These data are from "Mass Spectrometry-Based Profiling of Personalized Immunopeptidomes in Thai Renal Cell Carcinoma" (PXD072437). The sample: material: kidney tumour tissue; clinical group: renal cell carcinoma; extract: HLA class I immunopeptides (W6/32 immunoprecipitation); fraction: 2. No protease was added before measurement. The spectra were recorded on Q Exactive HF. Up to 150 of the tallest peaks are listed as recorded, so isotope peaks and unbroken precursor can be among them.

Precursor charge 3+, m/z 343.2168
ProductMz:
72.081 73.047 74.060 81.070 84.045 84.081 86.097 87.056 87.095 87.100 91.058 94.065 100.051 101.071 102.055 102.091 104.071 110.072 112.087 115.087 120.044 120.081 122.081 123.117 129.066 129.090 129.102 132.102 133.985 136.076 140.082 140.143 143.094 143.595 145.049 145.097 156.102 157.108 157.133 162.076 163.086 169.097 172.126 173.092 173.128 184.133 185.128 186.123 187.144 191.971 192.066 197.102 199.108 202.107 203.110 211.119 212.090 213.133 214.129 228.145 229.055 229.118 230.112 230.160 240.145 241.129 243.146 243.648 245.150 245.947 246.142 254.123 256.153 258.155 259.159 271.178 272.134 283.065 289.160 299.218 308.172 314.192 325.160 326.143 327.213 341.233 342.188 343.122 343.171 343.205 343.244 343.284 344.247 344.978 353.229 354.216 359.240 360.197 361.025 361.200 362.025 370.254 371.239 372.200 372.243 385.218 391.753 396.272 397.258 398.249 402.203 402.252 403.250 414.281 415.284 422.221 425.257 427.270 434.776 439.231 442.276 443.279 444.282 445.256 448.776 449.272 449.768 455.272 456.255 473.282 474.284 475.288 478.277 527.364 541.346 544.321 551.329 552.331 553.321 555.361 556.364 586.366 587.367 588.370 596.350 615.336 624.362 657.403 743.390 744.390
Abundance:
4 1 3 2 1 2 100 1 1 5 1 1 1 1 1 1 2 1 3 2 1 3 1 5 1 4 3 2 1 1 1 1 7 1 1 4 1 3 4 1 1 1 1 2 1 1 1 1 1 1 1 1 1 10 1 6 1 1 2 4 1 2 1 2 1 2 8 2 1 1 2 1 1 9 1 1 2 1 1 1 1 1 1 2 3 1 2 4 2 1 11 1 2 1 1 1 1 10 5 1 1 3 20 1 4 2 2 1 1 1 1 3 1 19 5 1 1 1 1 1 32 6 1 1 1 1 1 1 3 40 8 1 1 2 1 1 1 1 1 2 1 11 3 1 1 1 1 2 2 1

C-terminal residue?
L/I, that is, leucine or isoleucine.

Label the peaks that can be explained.
74.06 imm T; 86.10 imm L/I; 87.06 imm N; 87.10 imm L/I iso1; 112.09 imm R-NH3; 132.10 y1; 157.13 internal-LA-CO; 185.13 internal-LA; 186.12 b3^2+; 228.15 internal-AR; 229.12 y2-NH3; 230.16 a2; 240.15 b2-H2O; 241.13 b2-NH3; 246.14 y2; 258.16 b2; 259.16 b2 iso1; 342.19 internal-ARN; 353.23 b3-H2O; 354.22 b3-NH3; 371.24 b3; 372.24 b3 iso1; 385.22 y3-NH3; 391.75 b7^2+; 414.28 a4; 415.28 a4 iso1; 427.27 y8-H2O^2+; 442.28 b4; 443.28 b4 iso1; 444.28 b4 iso2; 448.78 b8^2+; 455.27 y4-H2O; 456.26 y4-NH3; 473.28 y4; 474.28 y4 iso1; 475.29 y4 iso2; 527.36 a5; 555.36 b5; 556.36 b5 iso1; 586.37 y5; 587.37 y5 iso1; 588.37 y5 iso2; 657.40 y6

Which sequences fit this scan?
RTLAIARNL
Est. probability: 99%
Other candidates: n/a

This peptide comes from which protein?
Perilipin-2 (PLIN2, Q99541), residues 309 to 317.